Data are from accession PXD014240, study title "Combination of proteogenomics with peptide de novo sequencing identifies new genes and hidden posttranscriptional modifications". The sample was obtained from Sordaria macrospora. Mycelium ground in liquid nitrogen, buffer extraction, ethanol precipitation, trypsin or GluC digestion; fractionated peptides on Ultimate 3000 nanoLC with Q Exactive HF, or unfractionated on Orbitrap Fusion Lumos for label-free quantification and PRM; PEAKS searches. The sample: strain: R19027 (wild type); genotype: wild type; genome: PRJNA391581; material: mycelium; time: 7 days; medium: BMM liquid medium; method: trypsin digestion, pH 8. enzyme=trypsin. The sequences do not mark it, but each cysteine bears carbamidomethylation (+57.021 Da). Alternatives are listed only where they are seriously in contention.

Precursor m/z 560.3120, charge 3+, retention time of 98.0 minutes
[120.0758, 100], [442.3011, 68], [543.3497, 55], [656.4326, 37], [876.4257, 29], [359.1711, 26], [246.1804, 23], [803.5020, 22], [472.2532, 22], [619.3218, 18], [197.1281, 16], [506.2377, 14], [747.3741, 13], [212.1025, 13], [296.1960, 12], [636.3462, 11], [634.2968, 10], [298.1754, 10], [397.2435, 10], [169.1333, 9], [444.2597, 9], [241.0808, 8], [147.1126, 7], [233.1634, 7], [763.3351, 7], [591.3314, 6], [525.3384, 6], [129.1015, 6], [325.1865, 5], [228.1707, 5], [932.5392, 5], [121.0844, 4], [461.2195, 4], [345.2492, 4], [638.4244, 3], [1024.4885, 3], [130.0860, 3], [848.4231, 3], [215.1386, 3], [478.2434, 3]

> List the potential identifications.
1. IPNFFQEFITPVVK - high

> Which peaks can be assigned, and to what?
{"442.3011": "y4+", "543.3497": "y5+", "656.4326": "y6+", "876.4257": "b7+", "359.1711": "internal-PNF", "246.1804": "y2+", "803.5020": "y7+", "472.2532": "b4+", "619.3218": "b5+", "197.1281": "internal-PV", "506.2377": "internal-PNFF", "747.3741": "b6+", "212.1025": "internal-PN", "296.1960": "internal-PVV", "634.2968": "internal-PNFFQ", "298.1754": "internal-TPV", "397.2435": "internal-TPVV", "169.1333": "internal-PV-CO", "444.2597": "a4+", "147.1126": "y1+", "763.3351": "internal-PNFFQE", "591.3314": "a5+", "525.3384": "y5-H2O+", "129.1015": "y1-H2O+", "325.1865": "b3+", "228.1707": "y2-H2O+", "932.5392": "y8+", "345.2492": "y3+", "638.4244": "y6-H2O+", "130.0860": "y1-NH3+", "848.4231": "a7+", "215.1386": "internal-IT"}

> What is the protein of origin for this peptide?
DNA topoisomerase 2 (SMACR_01010, A0A8S8ZW60), residues 670 to 683.

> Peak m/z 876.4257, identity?
Ion b7+ is the peak at m/z 876.4257: the first 7 residues (IPNFFQE), charge 1+.